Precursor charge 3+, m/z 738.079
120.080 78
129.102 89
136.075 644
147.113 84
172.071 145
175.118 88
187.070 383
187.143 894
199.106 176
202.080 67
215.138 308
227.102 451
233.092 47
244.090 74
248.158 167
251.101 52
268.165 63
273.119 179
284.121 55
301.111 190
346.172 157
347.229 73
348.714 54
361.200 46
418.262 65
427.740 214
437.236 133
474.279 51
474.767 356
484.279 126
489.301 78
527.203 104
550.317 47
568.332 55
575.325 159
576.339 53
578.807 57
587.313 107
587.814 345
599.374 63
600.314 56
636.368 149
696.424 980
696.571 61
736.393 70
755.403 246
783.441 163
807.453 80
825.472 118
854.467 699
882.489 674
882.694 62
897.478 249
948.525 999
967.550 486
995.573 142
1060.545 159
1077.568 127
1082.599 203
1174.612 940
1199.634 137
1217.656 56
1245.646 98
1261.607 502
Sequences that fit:
  KASQTAPAVLYSLGEPPLELK - 0.99
Modifications: none | Share of listed intensity explained: 39% | Bond coverage: 11 of 20 | Organism: Caenorhabditis elegans
Peak identities: {"y1 +K": 147.113, "y5": 599.374, "y6 +P": 696.424, "y6^2+": 348.714, "y7 +E": 825.472, "y8 +G": 882.489, "y9 +L": 995.573, "y10 +S": 1082.599, "b6": 587.313, "b8 +PA": 755.403, "b9 +V": 854.467, "b9^2+": 427.740, "b10 +L": 967.550, "b10^2+": 484.279, "b12 +YS": 1217.656, "y1-H2O": 129.102, "y7-H2O": 807.453, "b12-H2O": 1199.634, "b12-H2O^2+": 600.314, "int(PAV)": 268.165, "int(GEP)": 284.121, "int(EPPL)": 437.236, "imm Y": 136.075}

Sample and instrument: Source species: Caenorhabditis elegans. Sample details: material: embryos; treatment: heat stress (26 °C); extract: GFP-Trap immunoprecipitation. The digest was prepared with trypsin. Which instrument and fragmentation? Orbitrap Exploris 480 and HCD.